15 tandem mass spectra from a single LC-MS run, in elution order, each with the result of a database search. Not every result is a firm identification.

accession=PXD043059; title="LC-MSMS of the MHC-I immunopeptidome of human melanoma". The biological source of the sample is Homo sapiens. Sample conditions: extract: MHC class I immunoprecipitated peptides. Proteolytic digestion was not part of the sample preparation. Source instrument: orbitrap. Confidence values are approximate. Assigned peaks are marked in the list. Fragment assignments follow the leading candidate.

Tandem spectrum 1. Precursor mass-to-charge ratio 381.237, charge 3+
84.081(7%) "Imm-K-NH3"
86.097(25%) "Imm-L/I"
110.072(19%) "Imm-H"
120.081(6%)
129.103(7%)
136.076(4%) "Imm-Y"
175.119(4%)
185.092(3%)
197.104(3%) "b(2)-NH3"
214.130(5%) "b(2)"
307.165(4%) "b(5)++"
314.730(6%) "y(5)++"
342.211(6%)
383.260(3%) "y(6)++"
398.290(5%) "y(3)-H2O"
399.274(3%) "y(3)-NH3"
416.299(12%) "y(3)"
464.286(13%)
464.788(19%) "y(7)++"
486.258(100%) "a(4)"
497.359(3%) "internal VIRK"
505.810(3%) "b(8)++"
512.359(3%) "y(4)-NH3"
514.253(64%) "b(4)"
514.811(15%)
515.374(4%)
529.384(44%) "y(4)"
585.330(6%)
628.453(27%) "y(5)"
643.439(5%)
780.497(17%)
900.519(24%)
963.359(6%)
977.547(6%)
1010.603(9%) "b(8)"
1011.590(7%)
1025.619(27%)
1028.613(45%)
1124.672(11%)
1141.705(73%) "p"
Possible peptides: {"GRYHVIRKL": "99%"}

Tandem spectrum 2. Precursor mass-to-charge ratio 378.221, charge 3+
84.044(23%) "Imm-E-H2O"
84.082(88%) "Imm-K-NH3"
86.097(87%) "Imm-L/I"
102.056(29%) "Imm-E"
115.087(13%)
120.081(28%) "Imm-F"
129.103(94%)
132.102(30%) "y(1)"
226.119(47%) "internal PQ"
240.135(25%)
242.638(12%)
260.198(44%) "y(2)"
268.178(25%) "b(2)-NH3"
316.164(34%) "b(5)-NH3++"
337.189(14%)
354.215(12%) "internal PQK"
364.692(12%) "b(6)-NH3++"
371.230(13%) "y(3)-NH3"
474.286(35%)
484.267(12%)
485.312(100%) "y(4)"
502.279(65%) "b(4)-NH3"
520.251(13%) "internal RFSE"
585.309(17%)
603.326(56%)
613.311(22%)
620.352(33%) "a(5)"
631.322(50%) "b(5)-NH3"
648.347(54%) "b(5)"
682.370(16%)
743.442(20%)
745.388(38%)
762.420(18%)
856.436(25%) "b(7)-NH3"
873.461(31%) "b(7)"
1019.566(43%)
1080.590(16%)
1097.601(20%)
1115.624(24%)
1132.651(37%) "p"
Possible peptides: {"KRFSEPQKL": "99%"}

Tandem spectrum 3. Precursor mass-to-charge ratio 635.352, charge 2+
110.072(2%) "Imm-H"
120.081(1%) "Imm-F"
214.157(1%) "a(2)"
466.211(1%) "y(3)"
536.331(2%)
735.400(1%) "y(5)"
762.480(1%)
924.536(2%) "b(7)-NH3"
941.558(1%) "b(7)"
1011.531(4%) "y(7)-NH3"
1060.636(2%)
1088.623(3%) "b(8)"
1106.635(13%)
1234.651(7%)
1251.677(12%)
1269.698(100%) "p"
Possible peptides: {"QIHRIRHFY": "90%"}

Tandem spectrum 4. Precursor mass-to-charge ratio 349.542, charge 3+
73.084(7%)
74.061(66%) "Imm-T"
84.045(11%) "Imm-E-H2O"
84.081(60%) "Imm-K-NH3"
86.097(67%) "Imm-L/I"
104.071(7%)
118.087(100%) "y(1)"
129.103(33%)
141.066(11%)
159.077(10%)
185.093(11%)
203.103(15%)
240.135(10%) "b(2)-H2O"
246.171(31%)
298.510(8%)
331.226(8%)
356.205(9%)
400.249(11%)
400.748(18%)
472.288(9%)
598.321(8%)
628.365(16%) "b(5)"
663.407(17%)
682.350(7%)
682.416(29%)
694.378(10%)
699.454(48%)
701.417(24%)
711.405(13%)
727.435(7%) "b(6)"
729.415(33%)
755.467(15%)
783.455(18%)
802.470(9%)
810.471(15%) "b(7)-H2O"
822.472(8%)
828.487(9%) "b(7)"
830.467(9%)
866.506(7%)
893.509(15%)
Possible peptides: {"KEKELVTTV": "99%"}

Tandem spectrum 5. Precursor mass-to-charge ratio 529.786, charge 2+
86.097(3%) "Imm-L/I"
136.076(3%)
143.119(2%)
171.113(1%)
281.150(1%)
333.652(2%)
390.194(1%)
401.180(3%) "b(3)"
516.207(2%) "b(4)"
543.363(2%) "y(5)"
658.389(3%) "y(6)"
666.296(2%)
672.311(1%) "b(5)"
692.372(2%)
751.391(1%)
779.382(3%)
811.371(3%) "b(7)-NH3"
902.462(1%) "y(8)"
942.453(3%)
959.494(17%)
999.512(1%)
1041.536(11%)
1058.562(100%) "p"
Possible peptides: {"REDDRVGLV": "90%"}

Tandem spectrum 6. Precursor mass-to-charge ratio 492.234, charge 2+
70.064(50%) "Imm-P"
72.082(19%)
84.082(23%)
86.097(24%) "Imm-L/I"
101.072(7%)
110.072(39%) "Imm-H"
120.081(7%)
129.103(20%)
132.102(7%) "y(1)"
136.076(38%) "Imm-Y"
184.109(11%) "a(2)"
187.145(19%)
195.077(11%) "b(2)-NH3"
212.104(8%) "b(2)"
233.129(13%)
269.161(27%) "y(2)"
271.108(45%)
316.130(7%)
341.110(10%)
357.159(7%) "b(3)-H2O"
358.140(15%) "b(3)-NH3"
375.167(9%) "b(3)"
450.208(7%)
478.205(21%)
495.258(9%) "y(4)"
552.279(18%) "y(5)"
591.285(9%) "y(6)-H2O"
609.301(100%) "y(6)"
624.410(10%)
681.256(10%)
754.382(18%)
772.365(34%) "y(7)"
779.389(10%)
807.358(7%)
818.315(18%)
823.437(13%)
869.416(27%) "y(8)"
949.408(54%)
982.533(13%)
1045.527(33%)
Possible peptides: {"NPYGGPEHL": "99%"}

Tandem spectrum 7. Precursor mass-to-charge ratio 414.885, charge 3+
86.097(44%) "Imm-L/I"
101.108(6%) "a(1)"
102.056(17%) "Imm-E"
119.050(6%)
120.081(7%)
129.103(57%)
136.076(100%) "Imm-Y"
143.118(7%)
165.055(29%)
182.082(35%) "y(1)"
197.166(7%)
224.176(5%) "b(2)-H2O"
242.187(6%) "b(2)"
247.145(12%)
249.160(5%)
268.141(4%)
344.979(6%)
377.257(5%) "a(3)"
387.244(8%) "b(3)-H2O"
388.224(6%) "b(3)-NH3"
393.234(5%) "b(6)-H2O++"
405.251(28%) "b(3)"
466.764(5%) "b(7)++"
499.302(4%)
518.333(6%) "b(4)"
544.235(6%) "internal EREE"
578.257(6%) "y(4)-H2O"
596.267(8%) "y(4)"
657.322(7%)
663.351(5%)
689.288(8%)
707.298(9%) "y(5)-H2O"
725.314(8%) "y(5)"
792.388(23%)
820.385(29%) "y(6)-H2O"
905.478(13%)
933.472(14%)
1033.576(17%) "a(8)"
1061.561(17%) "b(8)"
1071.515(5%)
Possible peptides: {"KLYLEREEY": "99%"}

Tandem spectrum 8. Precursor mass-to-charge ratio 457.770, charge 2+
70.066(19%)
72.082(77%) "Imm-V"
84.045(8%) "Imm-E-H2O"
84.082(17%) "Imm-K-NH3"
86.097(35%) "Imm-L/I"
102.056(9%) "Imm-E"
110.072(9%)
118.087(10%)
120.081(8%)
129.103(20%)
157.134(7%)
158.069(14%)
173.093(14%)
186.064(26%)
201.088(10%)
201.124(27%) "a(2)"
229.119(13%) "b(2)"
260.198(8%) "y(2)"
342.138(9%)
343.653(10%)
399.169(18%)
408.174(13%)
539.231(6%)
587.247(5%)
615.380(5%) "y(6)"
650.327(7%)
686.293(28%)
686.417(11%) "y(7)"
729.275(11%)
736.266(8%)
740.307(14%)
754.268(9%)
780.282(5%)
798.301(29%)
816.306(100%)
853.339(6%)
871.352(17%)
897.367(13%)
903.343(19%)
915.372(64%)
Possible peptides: {"VEAAQGVKI": "40%", "VEAVGAQLK": "30%", "EVANAGIKL": "15%"}
More than one sequence is compatible with the scan.

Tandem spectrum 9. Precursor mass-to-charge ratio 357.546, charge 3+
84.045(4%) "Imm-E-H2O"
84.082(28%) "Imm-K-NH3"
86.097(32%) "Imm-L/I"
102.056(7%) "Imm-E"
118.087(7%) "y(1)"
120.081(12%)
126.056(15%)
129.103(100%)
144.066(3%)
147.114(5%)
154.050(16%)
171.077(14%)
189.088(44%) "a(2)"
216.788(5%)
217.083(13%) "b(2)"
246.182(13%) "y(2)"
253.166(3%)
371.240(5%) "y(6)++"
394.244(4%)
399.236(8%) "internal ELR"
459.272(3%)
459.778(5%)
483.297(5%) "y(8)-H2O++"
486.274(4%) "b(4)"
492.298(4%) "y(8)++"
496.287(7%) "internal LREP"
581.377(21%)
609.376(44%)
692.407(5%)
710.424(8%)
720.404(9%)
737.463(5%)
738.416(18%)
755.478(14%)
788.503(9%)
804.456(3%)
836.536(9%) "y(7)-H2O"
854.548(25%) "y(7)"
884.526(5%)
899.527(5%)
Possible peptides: {"SELREPLKV": "99%"}

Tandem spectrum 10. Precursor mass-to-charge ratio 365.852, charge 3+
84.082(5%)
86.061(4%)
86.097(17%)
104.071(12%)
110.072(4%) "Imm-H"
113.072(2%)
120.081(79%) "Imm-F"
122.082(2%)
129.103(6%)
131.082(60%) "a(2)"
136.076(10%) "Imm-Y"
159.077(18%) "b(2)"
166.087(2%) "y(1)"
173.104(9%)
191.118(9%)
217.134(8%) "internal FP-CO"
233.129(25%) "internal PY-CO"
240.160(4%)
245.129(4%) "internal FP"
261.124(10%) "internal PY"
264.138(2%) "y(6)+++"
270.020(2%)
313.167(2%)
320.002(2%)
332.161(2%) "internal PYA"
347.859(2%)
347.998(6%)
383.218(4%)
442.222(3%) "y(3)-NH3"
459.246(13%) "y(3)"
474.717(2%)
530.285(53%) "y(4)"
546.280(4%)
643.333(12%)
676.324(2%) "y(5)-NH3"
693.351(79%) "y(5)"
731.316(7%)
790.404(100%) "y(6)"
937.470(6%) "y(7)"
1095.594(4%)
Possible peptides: {"SAFPYAHRF": "99%"}

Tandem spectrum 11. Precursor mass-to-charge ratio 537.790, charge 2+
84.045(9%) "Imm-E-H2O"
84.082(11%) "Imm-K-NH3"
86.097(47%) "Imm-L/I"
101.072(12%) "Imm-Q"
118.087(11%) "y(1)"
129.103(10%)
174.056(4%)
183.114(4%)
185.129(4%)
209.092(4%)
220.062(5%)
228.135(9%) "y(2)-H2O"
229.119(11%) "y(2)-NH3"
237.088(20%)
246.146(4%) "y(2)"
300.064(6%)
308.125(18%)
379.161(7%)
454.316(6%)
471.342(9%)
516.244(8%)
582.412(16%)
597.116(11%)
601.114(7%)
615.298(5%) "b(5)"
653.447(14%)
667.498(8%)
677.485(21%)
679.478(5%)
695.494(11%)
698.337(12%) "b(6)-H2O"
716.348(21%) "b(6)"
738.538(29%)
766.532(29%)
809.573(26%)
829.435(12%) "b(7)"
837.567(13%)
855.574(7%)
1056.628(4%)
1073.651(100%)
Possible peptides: {"KELEDTLQV": "99%"}

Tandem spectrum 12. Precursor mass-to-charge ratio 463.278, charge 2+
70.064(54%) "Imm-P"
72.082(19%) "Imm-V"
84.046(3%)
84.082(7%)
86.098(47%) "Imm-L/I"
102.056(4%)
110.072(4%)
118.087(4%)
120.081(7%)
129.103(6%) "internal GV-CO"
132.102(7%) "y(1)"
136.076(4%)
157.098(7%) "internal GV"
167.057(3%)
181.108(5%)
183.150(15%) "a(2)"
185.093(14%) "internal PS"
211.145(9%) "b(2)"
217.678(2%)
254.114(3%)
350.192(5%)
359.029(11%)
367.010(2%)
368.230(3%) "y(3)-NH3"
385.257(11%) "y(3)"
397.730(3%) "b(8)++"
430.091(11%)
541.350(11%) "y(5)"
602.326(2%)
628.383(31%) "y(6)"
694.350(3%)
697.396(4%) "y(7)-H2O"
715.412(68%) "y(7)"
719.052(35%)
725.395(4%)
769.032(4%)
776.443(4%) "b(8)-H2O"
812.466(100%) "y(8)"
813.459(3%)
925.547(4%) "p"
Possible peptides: {"LPSSGVPRL": "99%"}

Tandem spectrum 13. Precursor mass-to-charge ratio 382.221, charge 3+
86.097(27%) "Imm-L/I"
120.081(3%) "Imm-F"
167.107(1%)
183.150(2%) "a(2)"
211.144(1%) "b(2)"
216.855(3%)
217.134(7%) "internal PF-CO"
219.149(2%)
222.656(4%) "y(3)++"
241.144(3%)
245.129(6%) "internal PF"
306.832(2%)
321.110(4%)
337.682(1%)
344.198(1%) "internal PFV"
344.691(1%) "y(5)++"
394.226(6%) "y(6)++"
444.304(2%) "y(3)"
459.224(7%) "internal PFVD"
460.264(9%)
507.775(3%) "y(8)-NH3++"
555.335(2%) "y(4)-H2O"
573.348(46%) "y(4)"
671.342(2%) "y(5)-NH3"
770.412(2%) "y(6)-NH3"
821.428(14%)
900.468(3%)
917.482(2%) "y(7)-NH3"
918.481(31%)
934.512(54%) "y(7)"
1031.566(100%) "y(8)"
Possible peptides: {"LPFVDERRL": "99%"}

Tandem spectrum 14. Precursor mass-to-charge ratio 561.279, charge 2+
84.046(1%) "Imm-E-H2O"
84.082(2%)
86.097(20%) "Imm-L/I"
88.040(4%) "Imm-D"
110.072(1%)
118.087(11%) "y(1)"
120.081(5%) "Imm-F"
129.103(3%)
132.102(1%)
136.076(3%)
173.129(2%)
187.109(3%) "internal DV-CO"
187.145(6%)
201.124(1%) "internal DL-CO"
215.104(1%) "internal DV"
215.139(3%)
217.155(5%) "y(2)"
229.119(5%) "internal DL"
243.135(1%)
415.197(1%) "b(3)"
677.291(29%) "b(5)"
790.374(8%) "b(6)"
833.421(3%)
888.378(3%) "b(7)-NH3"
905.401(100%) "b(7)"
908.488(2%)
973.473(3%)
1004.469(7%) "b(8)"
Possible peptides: {"REEFDLDVV": "90%", "DERFELDVV": "10%"}
More than one sequence is compatible with the scan.

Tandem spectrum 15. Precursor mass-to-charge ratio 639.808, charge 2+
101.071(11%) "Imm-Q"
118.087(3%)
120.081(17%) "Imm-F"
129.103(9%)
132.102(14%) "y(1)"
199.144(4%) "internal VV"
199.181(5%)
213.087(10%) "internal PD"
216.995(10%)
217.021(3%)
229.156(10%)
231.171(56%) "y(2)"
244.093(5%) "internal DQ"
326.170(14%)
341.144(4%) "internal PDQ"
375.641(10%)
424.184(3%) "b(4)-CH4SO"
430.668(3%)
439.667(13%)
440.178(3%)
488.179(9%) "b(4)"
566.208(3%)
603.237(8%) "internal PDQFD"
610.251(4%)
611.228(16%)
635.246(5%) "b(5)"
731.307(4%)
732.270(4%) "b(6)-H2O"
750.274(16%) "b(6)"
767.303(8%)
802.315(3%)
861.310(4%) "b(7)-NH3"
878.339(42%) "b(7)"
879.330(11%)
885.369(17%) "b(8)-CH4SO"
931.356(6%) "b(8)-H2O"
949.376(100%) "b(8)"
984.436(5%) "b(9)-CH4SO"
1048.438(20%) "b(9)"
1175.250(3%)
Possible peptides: {"M(ox)PDQFDQAVVL": "99%"}